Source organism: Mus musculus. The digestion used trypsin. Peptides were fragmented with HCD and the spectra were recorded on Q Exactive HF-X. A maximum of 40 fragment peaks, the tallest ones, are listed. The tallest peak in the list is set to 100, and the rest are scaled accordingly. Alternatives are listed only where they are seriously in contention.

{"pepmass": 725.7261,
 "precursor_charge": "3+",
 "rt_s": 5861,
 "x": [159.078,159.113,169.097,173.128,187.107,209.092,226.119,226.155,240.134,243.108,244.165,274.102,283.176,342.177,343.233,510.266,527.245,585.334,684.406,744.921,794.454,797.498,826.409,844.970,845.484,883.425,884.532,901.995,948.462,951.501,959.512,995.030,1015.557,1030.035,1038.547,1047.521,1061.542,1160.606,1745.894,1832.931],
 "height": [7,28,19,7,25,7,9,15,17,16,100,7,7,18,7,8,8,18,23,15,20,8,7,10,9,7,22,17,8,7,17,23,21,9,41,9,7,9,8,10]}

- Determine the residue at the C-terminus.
  Lysine (K).

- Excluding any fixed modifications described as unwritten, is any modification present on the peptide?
  None.

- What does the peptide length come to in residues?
  The peptide is 20 residues long.

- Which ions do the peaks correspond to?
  {"y(2)": 244.165, "y(3)": 343.233, "y(5)": 585.334, "y(6)": 684.406, "y(9)": 1015.557, "y(13)^2": 744.921, "y(14)^2": 794.454, "y(15)^2": 844.970, "y(16)^2": 901.995, "y(17)^2": 959.512, "y(18)^2": 995.030, "y(19)^2": 1038.547, "b(2)": 187.107, "b(10)": 1047.521, "b(11)": 1160.606, "b(17)": 1832.931, "y(2)-H2O": 226.155, "y(19)-NH3^2": 1030.035, "b(2)-H2O": 169.097, "b(3)-H2O": 240.134, "b(9)-NH3": 883.425, "a(2)": 159.113, "int SA": 159.078, "int NQ": 243.108, "int SAD": 274.102, "int VNQ": 342.177}

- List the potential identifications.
  VSADNTVGRFLMSLVNQVPK (confidence 0.99)